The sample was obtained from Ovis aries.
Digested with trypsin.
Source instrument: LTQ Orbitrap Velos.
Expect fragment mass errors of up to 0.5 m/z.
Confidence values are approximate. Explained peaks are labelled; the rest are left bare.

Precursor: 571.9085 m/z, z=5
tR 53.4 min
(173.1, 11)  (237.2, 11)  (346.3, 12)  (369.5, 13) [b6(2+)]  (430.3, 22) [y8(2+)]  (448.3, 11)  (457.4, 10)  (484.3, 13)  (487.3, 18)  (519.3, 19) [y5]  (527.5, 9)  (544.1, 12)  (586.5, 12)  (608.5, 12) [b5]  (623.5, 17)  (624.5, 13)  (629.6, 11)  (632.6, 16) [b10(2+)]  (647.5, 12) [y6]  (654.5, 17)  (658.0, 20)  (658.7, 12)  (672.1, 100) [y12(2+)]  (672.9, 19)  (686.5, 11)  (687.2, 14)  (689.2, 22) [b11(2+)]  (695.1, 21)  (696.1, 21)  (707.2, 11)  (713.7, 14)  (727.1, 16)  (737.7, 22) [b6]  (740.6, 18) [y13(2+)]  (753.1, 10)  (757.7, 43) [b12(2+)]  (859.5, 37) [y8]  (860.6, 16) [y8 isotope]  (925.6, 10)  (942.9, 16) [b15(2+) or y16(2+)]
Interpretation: LKRPIEFSEYIHPVC[Propionamide]LPDKETAAK - 35%
Observed mass: 2854.506 Da